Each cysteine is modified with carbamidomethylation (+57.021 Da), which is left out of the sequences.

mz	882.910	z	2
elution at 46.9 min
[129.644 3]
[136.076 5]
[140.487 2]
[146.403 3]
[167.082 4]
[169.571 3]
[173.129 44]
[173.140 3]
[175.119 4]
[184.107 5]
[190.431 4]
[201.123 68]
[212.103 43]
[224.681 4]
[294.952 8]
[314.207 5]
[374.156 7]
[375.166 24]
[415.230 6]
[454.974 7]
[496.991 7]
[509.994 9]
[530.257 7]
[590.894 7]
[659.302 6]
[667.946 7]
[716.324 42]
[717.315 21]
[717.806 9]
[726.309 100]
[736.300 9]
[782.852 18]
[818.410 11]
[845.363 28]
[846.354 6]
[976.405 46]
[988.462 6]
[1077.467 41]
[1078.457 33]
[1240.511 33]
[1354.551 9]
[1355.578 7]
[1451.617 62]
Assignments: 136.076 = imm. Y; 173.129 = a2; 184.107 = internal-PN-CO; 201.123 = b2; 212.103 = internal-PN; 314.207 = b3; 374.156 = y3; 375.166 = internal-PNY; 530.257 = y4; 659.302 = y5; 716.324 = y6; 726.309 = y12 2+; 736.300 = internal-PNYTME; 782.852 = y13 2+; 845.363 = y7; 976.405 = y8; 1240.511 = y10; 1354.551 = y11; 1451.617 = y12
Best candidate: SLLPNYTMEGERPEE
Confidence: confident
Other possibilities: none found
Calculated monoisotopic mass: 1763.8036 Da | Matched intensity: 72% | Bonds covered: 10 of 14 | Protein: Ribosome quality control complex subunit TCF25 (TCF25, Q9BQ70) | Protein's organism: Homo sapiens | Observed mass: 1763.805 Da

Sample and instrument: The sample is from Homo sapiens. The peptide ions were fragmented by HCD.